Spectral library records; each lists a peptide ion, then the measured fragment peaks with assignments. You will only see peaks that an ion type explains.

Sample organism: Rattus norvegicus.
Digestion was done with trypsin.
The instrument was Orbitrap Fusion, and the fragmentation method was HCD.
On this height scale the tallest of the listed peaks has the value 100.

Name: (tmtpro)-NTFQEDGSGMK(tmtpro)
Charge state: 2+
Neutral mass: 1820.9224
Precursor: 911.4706
|m/z|Relative intensity|assignment|
|-----|-----|-----|
|305.214|62|tag ion|
|419.257|40|b1|
|451.319|100|y1|
|492.308|17|a2|
|520.305|36|b2|
|582.359|20|y2|
|639.379|41|y3|
|667.372|28|b3|
|726.413|15|y4|
|783.435|53|y5|
|795.430|41|b4|
|924.471|19|b5|
|1039.500|44|b6|
|1155.560|18|y8|
Probability: 99%

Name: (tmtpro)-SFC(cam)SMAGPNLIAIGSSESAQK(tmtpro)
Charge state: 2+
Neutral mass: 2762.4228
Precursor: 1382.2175
|m/z|Relative intensity|assignment|
|-----|-----|-----|
|305.214|38|tag ion|
|392.246|48|b1|
|451.320|100|y1|
|579.378|46|y2|
|650.415|25|y3|
|671.350|25|a3|
|699.346|18|b3|
|737.449|39|y4|
|768.367|19|b4-H2O|
|786.376|64|b4|
|899.406|23|b5-H2O|
|917.418|68|b5|
|953.521|21|y6|
|988.455|84|b6|
|1045.474|41|b7|
|1097.575|67|y8|
|1256.571|24|b9|
|1281.690|29|y10|
|1369.647|25|b10|
Probability: 99%